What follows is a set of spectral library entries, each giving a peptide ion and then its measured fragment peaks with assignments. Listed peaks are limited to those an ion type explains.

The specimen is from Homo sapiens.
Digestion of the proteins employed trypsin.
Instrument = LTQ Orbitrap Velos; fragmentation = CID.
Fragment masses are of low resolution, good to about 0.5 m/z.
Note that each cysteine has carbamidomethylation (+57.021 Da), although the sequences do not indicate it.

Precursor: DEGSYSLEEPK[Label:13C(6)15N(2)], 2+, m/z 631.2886
• 217.06 (18) a2
• 245.19 (15) b2
• 252.22 (21) y2
• 389.27 (18) b4
• 510.22 (61) y4
• 511.30 (20) y4 iso1
• 710.39 (98) y6
• 711.38 (29) y6 iso1
• 873.46 (58) y7
• 874.46 (21) y7 iso1
• 999.47 (12) y9-H2O
• 1017.43 (100) y9
• 1018.57 (32) y9 iso1
ID confidence: confident, 99%

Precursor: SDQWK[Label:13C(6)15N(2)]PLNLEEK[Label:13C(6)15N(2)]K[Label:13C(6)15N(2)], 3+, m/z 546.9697
• 489.60 (100) b8++
• 561.87 (29) y9++
• 654.71 (65) y10++
• 662.46 (20) y5
• 719.12 (53) y11++
• 776.53 (35) y6 or y12++
• 986.50 (26) y8
• 987.61 (17) y8 iso1
ID confidence: confident, 99%

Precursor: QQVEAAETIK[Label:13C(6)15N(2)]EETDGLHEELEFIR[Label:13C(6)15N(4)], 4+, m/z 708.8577
• 538.26 (5) b5-H2O
• 539.23 (6) b5-NH3
• 541.73 (13) y8++
• 574.36 (5) y4
• 621.69 (12) y15+++
• 627.43 (15) b6
• 673.94 (9) b12-H2O++
• 734.83 (9) y12++
• 736.10 (12) y18+++
• 738.37 (9) b7-H2O
• 759.89 (46) y19+++
• 783.54 (60) y20+++
• 799.59 (9) y13++
• 816.22 (11) y6
• 826.63 (100) y21+++
• 859.43 (51) y22+++
• 864.07 (18) y14++
• 931.77 (11) y15++
• 945.45 (17) y7
• 946.38 (7) y7 iso1
• 952.49 (5) b9-H2O
• 953.45 (6) b9-NH3
• 988.65 (6) y16++
• 1082.47 (7) y8
ID confidence: confident, 99%